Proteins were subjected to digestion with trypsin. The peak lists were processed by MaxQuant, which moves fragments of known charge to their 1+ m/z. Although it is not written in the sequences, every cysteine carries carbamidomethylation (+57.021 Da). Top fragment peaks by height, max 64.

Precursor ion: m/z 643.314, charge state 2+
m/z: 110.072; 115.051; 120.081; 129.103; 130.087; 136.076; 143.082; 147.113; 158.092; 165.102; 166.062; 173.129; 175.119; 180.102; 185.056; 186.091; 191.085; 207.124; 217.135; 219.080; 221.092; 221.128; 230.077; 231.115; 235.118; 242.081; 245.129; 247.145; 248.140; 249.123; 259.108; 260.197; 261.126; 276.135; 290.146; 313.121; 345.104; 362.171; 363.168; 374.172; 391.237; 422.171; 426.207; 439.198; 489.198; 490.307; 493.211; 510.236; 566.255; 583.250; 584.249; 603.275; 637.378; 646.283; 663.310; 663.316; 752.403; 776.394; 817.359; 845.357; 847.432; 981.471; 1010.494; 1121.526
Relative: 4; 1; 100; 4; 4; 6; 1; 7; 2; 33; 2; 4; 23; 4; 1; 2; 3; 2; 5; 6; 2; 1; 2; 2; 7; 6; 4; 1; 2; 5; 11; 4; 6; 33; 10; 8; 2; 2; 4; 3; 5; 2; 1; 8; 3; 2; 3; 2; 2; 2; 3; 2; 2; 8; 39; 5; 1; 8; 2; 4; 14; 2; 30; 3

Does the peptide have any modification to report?
No, there is none to report.

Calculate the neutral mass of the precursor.
1284.613 Da, the result of (m/z minus 1.00728) times 2.

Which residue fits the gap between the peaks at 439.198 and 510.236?
The peaks are 71.038 apart, matching alanine (A) with residue mass 71.037.

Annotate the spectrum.
y1 +R (175.119); y2 +D (290.146); y4 +FE (566.255); y5 +P (663.310); y6 +I (776.394); y7 +A (847.432); y8 +Y (1010.494); b2 +FQ (276.135); b3 +Y (439.198); b4 +A (510.236); y1-17 (158.092); y5-17 (646.283); y9-17 (1121.526); b2-17 (259.108); b3-17 (422.171); b4-17 (493.211); a2 (248.140); internal-PF-28 (217.135); internal-PF (245.129); internal-QYA (363.168); internal-PFE (374.172); internal-PFED (489.198); immonium F (120.081); immonium Y (136.076)

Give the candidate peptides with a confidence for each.
FQYAIPFEDR
Chance of being right: 0.99
Not ruled out: none close

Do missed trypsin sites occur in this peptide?
Count: 0.